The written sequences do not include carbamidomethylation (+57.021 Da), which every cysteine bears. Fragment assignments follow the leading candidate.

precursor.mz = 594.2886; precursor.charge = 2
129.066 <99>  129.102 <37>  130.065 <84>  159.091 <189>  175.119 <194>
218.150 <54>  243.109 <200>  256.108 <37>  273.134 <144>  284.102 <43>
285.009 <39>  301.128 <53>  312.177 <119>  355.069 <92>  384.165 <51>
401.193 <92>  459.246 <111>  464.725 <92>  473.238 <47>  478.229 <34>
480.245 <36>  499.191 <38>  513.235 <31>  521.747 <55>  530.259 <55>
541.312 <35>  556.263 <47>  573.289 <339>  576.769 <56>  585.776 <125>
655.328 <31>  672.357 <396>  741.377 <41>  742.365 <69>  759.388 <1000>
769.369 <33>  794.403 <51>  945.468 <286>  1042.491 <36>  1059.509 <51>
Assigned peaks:
| m/z | ion |
|---|---|
| 175.119 | y1 |
| 312.177 | y2 |
| 459.246 | y3 |
| 573.289 | y4 |
| 672.357 | y5 |
| 759.388 | y6 |
| 945.468 | y7 |
| 473.238 | y7 2+ |
| 1059.509 | y8 |
| 530.259 | y8 2+ |
| 129.066 | b2 |
| 243.109 | b3 |
| 556.263 | y4-NH3 |
| 655.328 | y5-NH3 |
| 741.377 | y6-H2O |
| 742.365 | y6-NH3 |
| 464.725 | y7-NH3 2+ |
| 1042.491 | y8-NH3 |
| 521.747 | y8-NH3 2+ |
| 499.191 | b5-NH3 |
| 585.776 | prec-NH3 2+ |
| 273.134 | int. NW-CO |
| 301.128 | int. NW |
| 159.091 | imm W |
Assignment: GANWSVNFHR
How sure: 0.99
Modifications: none | Share of listed intensity explained: 83% | Precursor neutral mass: 1186.563 Da

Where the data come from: The sample originates from Homo sapiens. Fragmentation type: HCD.